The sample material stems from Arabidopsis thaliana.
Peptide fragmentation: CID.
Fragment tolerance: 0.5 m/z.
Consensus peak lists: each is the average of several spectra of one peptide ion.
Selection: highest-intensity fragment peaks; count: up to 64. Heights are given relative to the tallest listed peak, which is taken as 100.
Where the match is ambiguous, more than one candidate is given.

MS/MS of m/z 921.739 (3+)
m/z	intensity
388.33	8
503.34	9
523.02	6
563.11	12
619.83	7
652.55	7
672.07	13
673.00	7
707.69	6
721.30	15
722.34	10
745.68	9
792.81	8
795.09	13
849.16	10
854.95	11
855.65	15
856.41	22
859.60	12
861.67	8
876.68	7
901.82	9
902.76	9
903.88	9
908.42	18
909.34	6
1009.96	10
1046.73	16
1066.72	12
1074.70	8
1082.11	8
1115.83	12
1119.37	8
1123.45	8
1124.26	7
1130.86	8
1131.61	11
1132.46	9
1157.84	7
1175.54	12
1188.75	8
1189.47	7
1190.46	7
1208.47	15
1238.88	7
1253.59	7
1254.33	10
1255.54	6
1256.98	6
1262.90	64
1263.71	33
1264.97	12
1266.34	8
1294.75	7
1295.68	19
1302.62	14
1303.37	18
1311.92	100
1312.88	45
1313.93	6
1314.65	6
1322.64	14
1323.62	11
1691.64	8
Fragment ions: 388.33 is y4; 503.34 is y5; 672.07 is b11^2; 721.30 is b12^2; 795.09 is b13^2; 856.41 is y8-H2O; 859.60 is b14^2; 1009.96 is b17^2; 1046.73 is y10; 1066.72 is y19^2; 1074.70 is b18^2; 1082.11 is b19-H3PO4^2; 1130.86 is b19^2; 1175.54 is y11; 1188.75 is b20^2; 1189.47 is y21-H2O^2; 1262.90 is y22^2 or y23-H3PO4^2; 1302.62 is y23-H2O^2; 1311.92 is y23^2; 1314.65 is a11; 1322.64 is y12; 1323.62 is y12 iso1
Ranking:
#1 [Dimethyl]-IPEPS[Phospho]VHSEEEVFEDGEEIDGGVR, leaning, 65%
#2 [Dimethyl]-IPEPSVHS[Phospho]EEEVFEDGEEIDGGVR, doubtful, 30%
Positional isomers that this scan does not fully resolve.